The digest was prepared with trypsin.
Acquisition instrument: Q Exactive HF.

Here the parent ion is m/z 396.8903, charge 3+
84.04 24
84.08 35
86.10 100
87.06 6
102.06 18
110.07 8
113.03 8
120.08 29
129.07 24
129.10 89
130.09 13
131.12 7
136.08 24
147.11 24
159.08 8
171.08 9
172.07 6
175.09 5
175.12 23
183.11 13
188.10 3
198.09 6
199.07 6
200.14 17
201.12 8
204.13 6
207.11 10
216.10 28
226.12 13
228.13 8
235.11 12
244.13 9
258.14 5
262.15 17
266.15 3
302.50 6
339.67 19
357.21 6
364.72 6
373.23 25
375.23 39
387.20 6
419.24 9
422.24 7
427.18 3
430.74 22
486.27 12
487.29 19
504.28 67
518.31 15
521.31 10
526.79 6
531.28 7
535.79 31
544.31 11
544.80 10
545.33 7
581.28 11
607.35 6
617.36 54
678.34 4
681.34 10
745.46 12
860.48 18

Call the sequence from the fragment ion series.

The precursor ion at m/z 396.8903 carries charge 3+, so its neutral mass is 1187.649 Da.

y ladder from the C-terminus, baseline water + proton = 19.018:
y1 175.12: +156.10 = R
y2 262.15: +87.03 = S
y3 375.23: +113.08 = L/I
y4 504.28: +129.05 = E
y5 617.36: +113.08 = L/I
y6 745.46: +128.10 = K
y7 860.48: +115.02 = D
Interval from the last y ion to the full peptide (MH+): 328.18 = an open gap

Reading, N- to C-terminus: [328.18]DKLELSR (unresolved stretches are given as masses). L is written for L/I.

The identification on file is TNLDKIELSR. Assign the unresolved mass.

The gap of 328.18 is TNL, calculated 328.175.
Peptide mass: 1187.651 Da (calculated).

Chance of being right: 0.99
Ion assignments:
imm(E-H2O)	84.04
imm(K-NH3)	84.08
imm(L/I)	86.10
imm(N)	87.06
imm(E)	102.06
y1+	175.12
LS-H2O internal	183.11
a2+	188.10
b2-H2O+	198.09
b2-NH3+	199.07
NL-CO internal	200.14
LS internal	201.12
b2+	216.10
NL internal	228.13
y4-NH3++	244.13
y2+	262.15
LDK internal	357.21
y6-NH3++	364.72
y6++	373.23
y3+	375.23
y7-NH3++	422.24
b4-NH3+	427.18
y7++	430.74
y4-H2O+	486.27
y8++	487.29
y4+	504.28
y9-NH3++	535.79
y9++	544.31
y5+	617.36
y6+	745.46
y7+	860.48